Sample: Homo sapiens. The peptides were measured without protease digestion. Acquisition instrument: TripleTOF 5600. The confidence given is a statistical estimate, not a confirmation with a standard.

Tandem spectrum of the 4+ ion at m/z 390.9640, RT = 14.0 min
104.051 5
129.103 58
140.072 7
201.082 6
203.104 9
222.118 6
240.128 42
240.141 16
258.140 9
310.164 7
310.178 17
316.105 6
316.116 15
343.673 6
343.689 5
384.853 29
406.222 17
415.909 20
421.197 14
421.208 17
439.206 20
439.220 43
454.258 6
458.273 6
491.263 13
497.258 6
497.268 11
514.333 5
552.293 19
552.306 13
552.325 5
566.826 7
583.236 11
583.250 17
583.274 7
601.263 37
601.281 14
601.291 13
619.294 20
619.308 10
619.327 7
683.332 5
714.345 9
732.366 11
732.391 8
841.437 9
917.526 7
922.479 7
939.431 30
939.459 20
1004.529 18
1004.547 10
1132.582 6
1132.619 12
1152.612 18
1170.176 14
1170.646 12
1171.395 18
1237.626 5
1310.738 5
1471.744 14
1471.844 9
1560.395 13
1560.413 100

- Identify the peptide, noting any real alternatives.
  AEDIKSGKLSRELD (confidence 90%)

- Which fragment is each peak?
  201.082,b2
310.164,y5²⁺
316.116,b3
406.222,b8-H2O²⁺
415.909,y11³⁺
454.258,y12³⁺
497.268,y13³⁺
566.826,y10²⁺
601.291,y5-H2O
619.308,y5
683.332,b7-H2O
732.391,y6
917.526,y8
1004.529,y9
1132.619,y10
1471.744,y13-H2O

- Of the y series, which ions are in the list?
  y5, y6, y8, y9, y10, y11, y12 and y13.